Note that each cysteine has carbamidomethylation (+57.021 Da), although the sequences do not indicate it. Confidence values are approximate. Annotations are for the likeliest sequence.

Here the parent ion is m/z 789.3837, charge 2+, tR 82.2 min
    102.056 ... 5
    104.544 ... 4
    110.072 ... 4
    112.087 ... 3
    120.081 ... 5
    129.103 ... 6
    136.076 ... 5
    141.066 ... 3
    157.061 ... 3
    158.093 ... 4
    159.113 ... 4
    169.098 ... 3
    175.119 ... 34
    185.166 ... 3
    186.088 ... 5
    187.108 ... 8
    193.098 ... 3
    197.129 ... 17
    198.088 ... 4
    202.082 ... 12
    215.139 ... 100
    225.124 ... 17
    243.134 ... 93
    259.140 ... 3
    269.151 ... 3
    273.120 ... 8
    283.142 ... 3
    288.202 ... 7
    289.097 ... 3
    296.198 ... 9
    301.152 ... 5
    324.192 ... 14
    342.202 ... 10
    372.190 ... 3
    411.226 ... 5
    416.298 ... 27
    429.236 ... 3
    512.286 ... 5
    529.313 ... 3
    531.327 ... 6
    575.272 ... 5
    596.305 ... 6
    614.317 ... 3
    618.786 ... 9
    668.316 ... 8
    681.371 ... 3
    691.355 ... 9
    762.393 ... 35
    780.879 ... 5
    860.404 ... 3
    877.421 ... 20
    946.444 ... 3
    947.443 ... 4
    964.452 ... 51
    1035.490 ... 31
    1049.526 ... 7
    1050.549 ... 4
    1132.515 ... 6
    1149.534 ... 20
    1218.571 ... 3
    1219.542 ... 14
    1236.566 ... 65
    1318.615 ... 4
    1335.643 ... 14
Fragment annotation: y1 +R at 175.119, y2 +L at 288.202, y3 +K at 416.298, y4 +D at 531.327, y5 +C at 691.355, y6 +A at 762.393, y7 +D at 877.421, y8 +S at 964.452, y9 +A at 1035.490, y10 +N at 1149.534, y10^2 at 575.272, y11 +S at 1236.566, y11^2 at 618.786, y12 +V at 1335.643, y12^2 at 668.316, b2 +EL at 243.134, b3 +V at 342.202, b4 +S at 429.236, b6 +NA at 614.317, y1-NH3 at 158.093, y8-H2O at 946.444, y10-NH3 at 1132.515, y11-NH3 at 1219.542, y12-NH3 at 1318.615, b2-H2O at 225.124, b3-H2O at 324.192, b4-H2O at 411.226, b6-H2O at 596.305, a1 at 102.056, a2 at 215.139, internal-VS-CO at 159.113, internal-VS-H2O at 169.098, internal-NA at 186.088, internal-VS at 187.108, internal-SN at 202.082, internal-SNA at 273.120, internal-VSN-H2O at 283.142, internal-VSN at 301.152, internal-VSNA at 372.190, R-NH3 immonium at 112.087
Matches:
#1 ELVSNASDACDKLR (confidence 99%)
Modified residues: only the fixed ones; Chemical formula: C63H108N20O25S; Protein's organism: Bordetella bronchiseptica; Measured neutral mass: 1576.753 Da; Order not fixed by the main ion series: E1-L2

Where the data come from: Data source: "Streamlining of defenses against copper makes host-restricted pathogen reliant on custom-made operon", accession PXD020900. Organism: Bordetella bronchiseptica. Experimental condition: material: cells; medium: Stainer-Scholte medium. Digestion: trypsin. These spectra were measured on Q Exactive.